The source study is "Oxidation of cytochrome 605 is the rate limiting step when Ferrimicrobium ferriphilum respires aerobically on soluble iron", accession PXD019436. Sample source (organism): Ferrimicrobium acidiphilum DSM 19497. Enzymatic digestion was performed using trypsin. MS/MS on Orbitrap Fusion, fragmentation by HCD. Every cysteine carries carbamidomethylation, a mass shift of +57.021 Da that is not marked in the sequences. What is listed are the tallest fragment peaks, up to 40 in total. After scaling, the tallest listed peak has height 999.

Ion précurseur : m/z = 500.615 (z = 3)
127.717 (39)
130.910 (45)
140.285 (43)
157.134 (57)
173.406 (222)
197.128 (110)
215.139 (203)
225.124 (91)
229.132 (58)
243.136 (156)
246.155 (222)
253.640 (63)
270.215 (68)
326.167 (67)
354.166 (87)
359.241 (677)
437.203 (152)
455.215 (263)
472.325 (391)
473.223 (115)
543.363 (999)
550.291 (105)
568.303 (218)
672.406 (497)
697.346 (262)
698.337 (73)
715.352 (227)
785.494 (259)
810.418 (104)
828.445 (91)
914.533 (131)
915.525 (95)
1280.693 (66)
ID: ELETIELEALLAR
Estimated confidence: 99%
Molecular formula: C66H114N16O23 | Bond coverage: 9 of 12 | Source protein: Protease HtpX (htpX, A0A0D8FXM4) | Position in protein: 158-170 | Protein's organism: Ferrimicrobium acidiphilum
Peaks accounted for: a2 at 215.139; b2-H2O at 225.124; y2-NH3 at 229.132; b2 at 243.136; y2 at 246.155; b3-H2O at 354.166; y3 at 359.241; b4-H2O at 455.215; y4 at 472.325; b4 at 473.223; y5 at 543.363; b5-H2O at 568.303; y6 at 672.406; b6-H2O at 697.346; b6 at 715.352; y7 at 785.494; b7 at 828.445; y8 at 914.533